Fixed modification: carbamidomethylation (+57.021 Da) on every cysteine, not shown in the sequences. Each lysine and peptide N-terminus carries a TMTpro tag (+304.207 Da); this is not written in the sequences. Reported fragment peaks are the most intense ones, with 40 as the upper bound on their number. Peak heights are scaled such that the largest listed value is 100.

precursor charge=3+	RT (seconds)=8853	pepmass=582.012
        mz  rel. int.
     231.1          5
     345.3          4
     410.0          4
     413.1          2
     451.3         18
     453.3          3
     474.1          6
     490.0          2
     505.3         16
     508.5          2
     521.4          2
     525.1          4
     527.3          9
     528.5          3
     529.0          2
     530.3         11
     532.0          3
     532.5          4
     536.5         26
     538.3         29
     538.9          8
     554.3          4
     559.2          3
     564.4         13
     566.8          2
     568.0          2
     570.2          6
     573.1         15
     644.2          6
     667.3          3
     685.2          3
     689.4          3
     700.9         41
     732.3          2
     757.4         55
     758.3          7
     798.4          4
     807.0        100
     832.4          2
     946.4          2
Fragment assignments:
ion	m/z
b12²⁺	807.0
b11²⁺	757.4
b10²⁺	700.9
a2	505.3
b7²⁺	530.3
y2	231.1
y5-NH3	554.3
y7	798.4
b4	689.4
b7-H2O²⁺	521.4
b6	946.4
Peptide candidates:
1) IDGVEQLNNILVI, probability 90%
Mods: only the fixed ones; Molecular formula: C72[13C]7H135N17[15N]2O24; Calculated mass: 1743.0103 Da; Matched intensity: 56%; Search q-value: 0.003; Organism: Mus musculus; Specificity: one end was not made by the enzyme; Order not shown by the fragments: I1-V4, E5-Q6, N8-I10

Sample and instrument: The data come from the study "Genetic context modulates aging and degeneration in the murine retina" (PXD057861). Sample source (organism): Mus musculus. The digestion used trypsin. The fragmentation method was CID, and the measurements were made on Orbitrap Eclipse. Fragment m/z values are accurate only to about 0.5.